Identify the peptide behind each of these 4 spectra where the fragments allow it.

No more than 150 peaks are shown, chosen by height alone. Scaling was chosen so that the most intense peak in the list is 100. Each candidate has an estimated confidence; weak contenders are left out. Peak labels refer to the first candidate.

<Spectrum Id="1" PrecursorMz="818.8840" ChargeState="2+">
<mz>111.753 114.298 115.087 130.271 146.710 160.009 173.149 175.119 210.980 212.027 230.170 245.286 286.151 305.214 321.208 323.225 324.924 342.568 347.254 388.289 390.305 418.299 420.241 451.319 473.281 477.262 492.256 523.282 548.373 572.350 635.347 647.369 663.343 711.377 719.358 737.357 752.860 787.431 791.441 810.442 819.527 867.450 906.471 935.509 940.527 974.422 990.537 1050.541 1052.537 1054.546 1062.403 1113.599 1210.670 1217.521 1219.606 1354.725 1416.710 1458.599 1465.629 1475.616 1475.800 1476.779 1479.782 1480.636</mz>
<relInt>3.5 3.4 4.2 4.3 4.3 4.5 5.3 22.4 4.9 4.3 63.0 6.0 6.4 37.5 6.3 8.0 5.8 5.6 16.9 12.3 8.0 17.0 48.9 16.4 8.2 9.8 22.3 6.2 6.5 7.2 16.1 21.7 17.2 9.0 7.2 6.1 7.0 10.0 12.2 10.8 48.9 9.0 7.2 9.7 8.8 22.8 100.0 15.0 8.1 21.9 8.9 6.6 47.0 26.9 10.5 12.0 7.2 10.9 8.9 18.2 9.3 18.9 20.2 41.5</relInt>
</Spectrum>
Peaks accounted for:
y6	974.422
y8 +GW	1217.521
b1 +[+304.2071]-D	420.241
b2 +G	477.262
b3 +W	663.343
b5 +K[+304.2071]D	1210.670
b7 +GS	1354.725
a3	635.347
internal GWK[+304.2071]D	791.441
intact tag	305.214
ID: [+304.2071]-DGWK[+304.2071]DGSC[+45.9877]D (weak)

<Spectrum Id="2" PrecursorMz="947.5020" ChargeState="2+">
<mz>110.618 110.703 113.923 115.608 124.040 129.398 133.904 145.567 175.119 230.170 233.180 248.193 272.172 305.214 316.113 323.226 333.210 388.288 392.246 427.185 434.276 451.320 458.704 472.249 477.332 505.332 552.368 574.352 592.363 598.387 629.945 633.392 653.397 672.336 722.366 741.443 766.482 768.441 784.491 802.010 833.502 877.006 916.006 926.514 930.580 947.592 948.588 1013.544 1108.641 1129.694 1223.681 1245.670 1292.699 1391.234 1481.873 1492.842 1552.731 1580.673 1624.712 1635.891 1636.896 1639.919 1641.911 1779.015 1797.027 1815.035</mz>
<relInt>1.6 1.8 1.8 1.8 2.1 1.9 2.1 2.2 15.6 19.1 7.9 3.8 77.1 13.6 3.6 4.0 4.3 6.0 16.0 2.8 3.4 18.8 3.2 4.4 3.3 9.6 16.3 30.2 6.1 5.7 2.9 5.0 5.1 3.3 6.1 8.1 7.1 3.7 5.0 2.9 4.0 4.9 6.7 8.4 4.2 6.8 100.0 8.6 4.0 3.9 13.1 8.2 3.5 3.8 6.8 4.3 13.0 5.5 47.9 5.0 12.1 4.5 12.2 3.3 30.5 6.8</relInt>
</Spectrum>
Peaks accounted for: no assignments
ID: no peptide assigned

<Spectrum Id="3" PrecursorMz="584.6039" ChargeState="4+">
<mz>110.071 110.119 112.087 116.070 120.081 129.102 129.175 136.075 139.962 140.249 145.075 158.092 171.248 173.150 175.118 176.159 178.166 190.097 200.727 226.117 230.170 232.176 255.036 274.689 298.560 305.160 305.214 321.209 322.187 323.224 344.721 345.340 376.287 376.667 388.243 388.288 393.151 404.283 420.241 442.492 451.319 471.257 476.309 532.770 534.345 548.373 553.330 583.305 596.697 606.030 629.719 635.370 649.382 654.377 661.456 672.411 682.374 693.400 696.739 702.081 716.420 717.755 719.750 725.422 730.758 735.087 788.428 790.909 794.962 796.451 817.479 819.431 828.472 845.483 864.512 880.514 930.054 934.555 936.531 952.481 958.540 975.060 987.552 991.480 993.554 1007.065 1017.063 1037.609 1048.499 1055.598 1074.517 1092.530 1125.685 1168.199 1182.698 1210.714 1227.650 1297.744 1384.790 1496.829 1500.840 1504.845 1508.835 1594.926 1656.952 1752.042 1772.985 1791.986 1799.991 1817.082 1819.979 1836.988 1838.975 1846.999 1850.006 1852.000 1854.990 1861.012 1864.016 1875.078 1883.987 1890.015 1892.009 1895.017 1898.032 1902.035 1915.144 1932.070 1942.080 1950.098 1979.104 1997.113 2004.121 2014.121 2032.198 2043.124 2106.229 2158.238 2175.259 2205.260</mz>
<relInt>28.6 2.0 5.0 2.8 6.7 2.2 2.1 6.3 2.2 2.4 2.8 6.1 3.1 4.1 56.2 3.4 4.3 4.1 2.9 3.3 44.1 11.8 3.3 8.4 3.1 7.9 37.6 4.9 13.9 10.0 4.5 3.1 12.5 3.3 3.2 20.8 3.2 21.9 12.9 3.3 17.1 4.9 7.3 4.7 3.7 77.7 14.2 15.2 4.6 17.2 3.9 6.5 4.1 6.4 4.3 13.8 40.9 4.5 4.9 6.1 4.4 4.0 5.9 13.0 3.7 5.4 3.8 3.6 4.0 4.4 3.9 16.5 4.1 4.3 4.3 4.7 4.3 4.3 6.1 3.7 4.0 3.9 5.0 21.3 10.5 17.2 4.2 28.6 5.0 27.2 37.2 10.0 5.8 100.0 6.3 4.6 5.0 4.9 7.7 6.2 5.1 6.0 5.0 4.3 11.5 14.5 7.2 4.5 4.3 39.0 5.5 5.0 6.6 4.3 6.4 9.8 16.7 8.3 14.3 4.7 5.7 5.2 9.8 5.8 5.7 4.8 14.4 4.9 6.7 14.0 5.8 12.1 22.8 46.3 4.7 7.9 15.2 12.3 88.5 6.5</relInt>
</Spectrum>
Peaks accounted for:
y1 +R	175.118
y2 +F	322.187
y8	1210.714
y9 +S	1297.744
y9++	649.382
y10 +S	1384.790
y11 +K[+304.2071]	1817.082
b1 +[+304.2071]-V	404.283
b3++ +DK[+304.2071]	476.309
b5 +SS	1125.685
b6 +G	1182.698
b7++ +S	635.370
b9+++ +NK[+304.2071]	606.030
b10 +V	1915.144
y1-NH3	158.092
y2-NH3	305.160
a1	376.287
prec++	1168.199
imm. R-NH3	112.087
imm. F	120.081
intact tag	305.214
ID: [+304.2071]-VDK[+304.2071]SSGSNK[+304.2071]VVFR (very strong)
Mods: a TMTpro tag on the N-terminus, a TMTpro tag on K3 and a TMTpro tag on K9; Share of listed intensity explained: 25%; Bonds covered: 11 of 12; Protein match: Low-density lipoprotein receptor-related protein 2 (Lrp2, A2ARV4); Organism: Mus musculus

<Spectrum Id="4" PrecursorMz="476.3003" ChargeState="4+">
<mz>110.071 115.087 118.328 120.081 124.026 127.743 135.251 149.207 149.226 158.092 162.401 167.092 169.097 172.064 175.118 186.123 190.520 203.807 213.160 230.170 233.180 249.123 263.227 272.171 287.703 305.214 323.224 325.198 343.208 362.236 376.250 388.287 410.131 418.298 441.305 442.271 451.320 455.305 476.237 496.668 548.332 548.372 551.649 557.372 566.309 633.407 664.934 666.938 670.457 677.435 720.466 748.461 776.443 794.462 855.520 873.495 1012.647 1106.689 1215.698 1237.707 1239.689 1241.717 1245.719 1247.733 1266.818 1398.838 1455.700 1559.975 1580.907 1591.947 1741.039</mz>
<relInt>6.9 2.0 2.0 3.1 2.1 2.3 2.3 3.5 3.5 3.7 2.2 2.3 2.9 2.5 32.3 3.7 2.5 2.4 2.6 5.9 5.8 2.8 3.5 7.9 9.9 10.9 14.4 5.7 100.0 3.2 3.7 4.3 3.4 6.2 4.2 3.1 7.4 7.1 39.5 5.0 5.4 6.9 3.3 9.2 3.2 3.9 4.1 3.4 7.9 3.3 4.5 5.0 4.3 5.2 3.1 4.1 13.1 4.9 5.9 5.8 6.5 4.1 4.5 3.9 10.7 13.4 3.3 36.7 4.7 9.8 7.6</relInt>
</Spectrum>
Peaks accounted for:
y1 +R	175.118
y3 +PA	343.208
y8	1215.698
b1 +[+304.2071]-L	418.298
b2++ +R	287.703
b6	1012.647
b8 +K[+304.2071]D	1559.975
y1-NH3	158.092
y3-H2O	325.198
b2-NH3	557.372
b3-NH3	670.457
internal PA	169.097
internal DK[+304.2071]	548.332
internal LDK[+304.2071]D	776.443
internal PLDK[+304.2071]D	873.495
intact tag	305.214
ID: [+304.2071]-LRLPLDK[+304.2071]DPAR (strong)
Mods: a TMTpro tag on the N-terminus and a TMTpro tag on K7; Share of listed intensity explained: 47%; Bonds covered: 6 of 10; Protein match: Plectin (Plec, Q9QXS1); Organism: Mus musculus

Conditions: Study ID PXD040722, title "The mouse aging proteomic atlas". The sample originates from Mus musculus. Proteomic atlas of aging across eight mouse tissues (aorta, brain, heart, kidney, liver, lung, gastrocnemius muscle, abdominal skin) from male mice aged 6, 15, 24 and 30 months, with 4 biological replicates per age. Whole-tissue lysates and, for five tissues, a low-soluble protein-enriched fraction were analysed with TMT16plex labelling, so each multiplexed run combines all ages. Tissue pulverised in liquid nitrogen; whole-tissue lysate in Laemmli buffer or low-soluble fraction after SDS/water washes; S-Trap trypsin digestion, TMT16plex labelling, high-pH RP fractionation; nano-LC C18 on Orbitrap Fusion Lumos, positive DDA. Experimental condition: strain: C57BL/6J; genotype: wild type; mixed in run: ages 6, 15, 24 and 30 months. Proteins were cut into peptides with trypsin. Spectrometer: Orbitrap Fusion Lumos.